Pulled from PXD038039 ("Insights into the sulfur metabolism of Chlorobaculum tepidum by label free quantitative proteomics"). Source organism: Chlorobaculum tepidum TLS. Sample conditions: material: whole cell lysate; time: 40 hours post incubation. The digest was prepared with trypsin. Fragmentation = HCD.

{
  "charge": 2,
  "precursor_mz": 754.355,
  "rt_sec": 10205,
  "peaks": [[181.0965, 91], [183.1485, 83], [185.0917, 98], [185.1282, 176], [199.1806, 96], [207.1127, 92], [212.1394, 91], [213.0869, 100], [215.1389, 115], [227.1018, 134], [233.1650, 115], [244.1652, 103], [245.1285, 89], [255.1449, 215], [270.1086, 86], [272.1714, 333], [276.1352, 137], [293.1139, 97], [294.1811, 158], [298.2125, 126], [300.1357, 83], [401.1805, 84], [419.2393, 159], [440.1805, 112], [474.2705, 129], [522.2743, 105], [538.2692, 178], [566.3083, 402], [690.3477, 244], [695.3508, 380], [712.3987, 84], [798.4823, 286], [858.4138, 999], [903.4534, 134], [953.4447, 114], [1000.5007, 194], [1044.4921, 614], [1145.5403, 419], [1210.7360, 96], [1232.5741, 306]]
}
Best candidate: AGFSTWYEFFPR
Conf.: confident
PTMs: none; Monoisotopic mass: 1506.6932 Da; Intensity explained: 56%; Bond coverage: 8 of 11; From protein: Alpha-1,4-glucan:maltose-1-phosphate maltosyltransferase (glgE, Q8KAR6); Residues: 207-218; Neutral mass: 1506.695 Da
Interpreted peaks: 245.1285: int. FP; 255.1449: y2-NH3+; 272.1714: y2+; 276.1352: b3+; 293.1139: int. YE; 419.2393: y3+; 440.1805: int. YEF; 566.3083: y4+; 695.3508: y5+; 858.4138: y6+; 1044.4921: y7+; 1145.5403: y8+; 1232.5741: y9+